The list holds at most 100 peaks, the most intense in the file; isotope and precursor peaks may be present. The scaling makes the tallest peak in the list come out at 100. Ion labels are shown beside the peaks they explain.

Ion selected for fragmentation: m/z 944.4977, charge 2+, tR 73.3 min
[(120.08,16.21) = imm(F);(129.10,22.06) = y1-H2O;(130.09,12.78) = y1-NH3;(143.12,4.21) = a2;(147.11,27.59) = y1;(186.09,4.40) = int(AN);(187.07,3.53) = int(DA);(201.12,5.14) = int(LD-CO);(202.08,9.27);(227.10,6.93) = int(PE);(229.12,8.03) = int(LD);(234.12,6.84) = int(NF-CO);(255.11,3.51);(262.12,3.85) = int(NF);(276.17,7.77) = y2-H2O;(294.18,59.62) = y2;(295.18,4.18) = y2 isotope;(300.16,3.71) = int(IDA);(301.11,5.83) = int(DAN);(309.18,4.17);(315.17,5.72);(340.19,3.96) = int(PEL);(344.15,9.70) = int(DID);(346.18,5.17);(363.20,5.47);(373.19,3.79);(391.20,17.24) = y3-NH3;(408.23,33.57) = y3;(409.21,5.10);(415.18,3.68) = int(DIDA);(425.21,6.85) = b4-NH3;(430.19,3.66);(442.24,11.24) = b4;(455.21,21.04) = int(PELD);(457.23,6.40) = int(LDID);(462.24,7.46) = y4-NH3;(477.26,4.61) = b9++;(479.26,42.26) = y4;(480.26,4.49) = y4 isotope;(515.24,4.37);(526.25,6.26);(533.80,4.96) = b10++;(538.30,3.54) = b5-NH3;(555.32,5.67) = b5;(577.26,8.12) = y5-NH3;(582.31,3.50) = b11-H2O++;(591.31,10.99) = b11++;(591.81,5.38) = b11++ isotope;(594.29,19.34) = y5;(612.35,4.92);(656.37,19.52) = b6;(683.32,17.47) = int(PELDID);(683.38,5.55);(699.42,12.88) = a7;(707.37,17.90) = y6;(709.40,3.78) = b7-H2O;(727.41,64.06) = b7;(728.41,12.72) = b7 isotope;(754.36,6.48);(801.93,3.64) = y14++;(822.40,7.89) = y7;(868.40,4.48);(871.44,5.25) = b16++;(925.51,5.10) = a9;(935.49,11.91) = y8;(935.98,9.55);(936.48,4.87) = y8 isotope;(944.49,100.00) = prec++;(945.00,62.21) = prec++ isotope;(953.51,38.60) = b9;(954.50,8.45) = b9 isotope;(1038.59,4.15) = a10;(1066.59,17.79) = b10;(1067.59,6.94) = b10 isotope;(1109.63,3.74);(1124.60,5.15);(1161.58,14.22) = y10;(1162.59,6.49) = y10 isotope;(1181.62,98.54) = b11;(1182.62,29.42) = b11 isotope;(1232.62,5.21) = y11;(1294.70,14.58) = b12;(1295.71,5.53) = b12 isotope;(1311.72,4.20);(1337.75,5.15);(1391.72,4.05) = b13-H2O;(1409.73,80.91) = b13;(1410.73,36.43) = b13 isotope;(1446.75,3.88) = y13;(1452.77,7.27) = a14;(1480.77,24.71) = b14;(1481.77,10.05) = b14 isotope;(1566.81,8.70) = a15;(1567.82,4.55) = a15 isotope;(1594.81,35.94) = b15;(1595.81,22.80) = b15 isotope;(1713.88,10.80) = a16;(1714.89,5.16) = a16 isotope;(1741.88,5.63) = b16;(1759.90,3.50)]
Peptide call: AVDRLTAPELDIDANFK - almost certain
Monoisotopic mass: 1886.9738 Da | Mass error: +3.7 ppm | Intensity explained: 92% | Backbone bonds with an ion: 13 of 16 | From protein: Titin (TTN, Q8WZ42) | Organism: Homo sapiens

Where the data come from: Species sampled: Homo sapiens. The sample: clinical group: histologically normal; time: fetal; material: heart; extract: basic reversed-phase peptide fractionation; method: basic reversed-phase fractionation, LTQ Orbitrap Elite; fraction: 02. Proteolysis was carried out with trypsin. Note that fragmentation was by HCD.